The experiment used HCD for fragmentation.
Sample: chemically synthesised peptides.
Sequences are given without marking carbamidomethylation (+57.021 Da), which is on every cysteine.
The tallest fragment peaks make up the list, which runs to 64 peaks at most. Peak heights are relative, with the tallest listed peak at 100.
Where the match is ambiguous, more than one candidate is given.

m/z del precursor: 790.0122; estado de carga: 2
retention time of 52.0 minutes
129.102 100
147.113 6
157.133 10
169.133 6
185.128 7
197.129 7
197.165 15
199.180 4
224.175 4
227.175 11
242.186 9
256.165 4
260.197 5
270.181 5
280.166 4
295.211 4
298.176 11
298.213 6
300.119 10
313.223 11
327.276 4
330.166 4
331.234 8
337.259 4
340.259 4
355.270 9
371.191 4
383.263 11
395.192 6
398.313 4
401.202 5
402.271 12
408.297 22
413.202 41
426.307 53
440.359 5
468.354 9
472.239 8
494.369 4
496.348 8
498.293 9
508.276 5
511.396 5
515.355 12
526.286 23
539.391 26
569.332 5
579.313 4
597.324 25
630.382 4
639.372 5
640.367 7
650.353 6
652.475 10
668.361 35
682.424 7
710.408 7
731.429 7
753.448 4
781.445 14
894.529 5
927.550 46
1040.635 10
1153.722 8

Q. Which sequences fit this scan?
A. ALKILIPVTDLAAIK 99%

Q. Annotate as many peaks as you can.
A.
- 129.102: y1-H2O
- 147.113: y1
- 157.133: a2
- 185.128: b2
- 242.186: y2-H2O
- 256.165: internal LAA
- 260.197: y2
- 280.166: internal PVT-H2O
- 295.211: b3-H2O
- 298.176: internal PVT
- 313.223: b3
- 330.166: internal TDL
- 331.234: y3
- 340.259: internal ILI
- 355.270: internal LKI
- 371.191: internal DLAA
- 398.313: a4
- 401.202: internal TDLA
- 402.271: y4
- 408.297: b4-H2O
- 413.202: internal PVTD
- 426.307: b4
- 468.354: internal LKIL
- 511.396: a5
- 515.355: y5
- 526.286: internal PVTDL
- 539.391: b5
- 597.324: internal PVTDLA
- 630.382: y6
- 652.475: b6
- 731.429: y7
- 927.550: y9
- 1040.635: y10
- 1153.722: y11

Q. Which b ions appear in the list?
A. b2, b3, b4, b5 and b6.

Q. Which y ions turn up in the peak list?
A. y1, y2, y3, y4, y5, y6, y7, y9, y10 and y11.